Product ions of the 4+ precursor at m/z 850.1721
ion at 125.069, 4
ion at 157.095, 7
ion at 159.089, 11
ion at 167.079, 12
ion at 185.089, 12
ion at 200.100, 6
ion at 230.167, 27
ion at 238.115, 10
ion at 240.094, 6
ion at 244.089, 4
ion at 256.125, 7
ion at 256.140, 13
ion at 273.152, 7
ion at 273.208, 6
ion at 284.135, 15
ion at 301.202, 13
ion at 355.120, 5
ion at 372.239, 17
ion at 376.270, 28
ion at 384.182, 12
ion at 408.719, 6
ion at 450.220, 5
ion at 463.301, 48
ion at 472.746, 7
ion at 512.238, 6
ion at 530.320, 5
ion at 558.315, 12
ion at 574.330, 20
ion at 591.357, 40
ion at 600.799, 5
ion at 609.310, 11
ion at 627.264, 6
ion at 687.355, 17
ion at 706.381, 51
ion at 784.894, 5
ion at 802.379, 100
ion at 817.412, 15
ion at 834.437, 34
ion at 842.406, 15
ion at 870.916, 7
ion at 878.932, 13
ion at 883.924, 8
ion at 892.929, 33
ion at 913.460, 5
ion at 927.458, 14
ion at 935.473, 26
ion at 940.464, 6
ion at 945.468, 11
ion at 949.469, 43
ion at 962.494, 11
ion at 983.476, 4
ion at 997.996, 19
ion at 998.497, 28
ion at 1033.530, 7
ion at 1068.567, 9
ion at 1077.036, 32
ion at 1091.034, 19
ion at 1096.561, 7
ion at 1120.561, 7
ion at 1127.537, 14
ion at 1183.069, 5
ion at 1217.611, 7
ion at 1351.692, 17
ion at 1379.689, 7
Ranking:
1. (+229.16)-AAWEDPVEWVRDTLPWPSAQQDQSK(+229.16), 0.99
Modified residues: a TMT 6/10/11-plex tag on the N-terminus and a TMT 6/10/11-plex tag on K25 | Monoisotopic mass: 3396.7144 Da | Intensity explained: 83% | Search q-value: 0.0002
Labelled peaks: internal PS-CO (157.095), imm. W (159.089), internal PS-H2O (167.079), internal PS (185.089), internal AQ (200.100), cleaved tag (230.167), internal PSA-H2O (238.115), internal QD (244.089), internal PSA (256.125), internal PW-CO (256.140), a1 (273.208), internal PW (284.135), b1 (301.202), b2 (372.239), y1 (376.270), internal PSAQ (384.182), y5-H2O++ (408.719), y2 (463.301), y6-H2O++ (472.746), internal PVEW (512.238), a3 (530.320), b3 (558.315), y3-NH3 (574.330), y3 (591.357), y9-NH3++ (600.799), y9++ (609.310), internal PSAQQD (627.264), b4 (687.355), y4 (706.381), b11++ (784.894), b5 (802.379), y5-NH3 (817.412), y5 (834.437), b12++ (842.406), b13-H2O++ (883.924), b13++ (892.929), b14-H2O++ (940.464), y6-NH3 (945.468), b14++ (949.469), y6 (962.494), b15++ (997.996), b7 (998.497), y7 (1033.530), b16++ (1091.034), y8 (1120.561), b8 (1127.537), b18++ (1183.069), y9 (1217.611)

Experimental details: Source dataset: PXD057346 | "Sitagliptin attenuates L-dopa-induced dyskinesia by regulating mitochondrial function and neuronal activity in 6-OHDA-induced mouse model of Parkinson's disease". The sample was sourced from Mus musculus. Sample details: run type: fraction series; material: striatum; mixed conditions: vehicle + L-dopa and sitagliptin + L-dopa; fraction: fraction 09. The protein sample was treated with trypsin for digestion. The instrument was Orbitrap Exploris 240, and the fragmentation method was HCD.